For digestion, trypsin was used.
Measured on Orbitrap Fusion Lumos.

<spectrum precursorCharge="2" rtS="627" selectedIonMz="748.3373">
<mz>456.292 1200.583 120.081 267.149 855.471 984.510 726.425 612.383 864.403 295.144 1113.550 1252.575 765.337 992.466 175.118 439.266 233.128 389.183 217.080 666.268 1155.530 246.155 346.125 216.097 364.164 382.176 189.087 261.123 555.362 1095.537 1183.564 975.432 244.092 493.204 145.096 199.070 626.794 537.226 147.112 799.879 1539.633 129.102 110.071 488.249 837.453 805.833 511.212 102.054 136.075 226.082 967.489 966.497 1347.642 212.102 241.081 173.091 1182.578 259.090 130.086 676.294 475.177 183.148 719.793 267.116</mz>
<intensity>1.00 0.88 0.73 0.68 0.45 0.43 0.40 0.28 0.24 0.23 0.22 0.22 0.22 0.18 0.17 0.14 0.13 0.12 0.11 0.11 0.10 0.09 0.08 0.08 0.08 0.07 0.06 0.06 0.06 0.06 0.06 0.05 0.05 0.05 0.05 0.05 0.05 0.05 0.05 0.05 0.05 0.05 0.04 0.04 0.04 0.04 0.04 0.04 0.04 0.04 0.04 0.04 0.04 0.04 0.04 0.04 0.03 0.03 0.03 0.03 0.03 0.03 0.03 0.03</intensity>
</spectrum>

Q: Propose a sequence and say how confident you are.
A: NEPYQVVEC[+57.0215]AMR (confidence 99%)

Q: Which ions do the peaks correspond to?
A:
102.054	imm. E
136.075	imm. Y
175.118	y1
216.097	a2
226.082	b2-H2O
244.092	b2
537.226	y4
626.794	y10++
666.268	y5
765.337	y6
864.403	y7
975.432	y8-NH3
992.466	y8
1155.530	y9
1252.575	y10
Probable co-eluting peptide: FFSEEENGVPIAR [z=2] - y2 246.155, b2 295.144, b3 382.176, y4 456.292, y5 555.362, y6 612.383, y7 726.425, y8 855.471, y9 984.510, y10 1113.550, y11 1200.583, y12 1347.642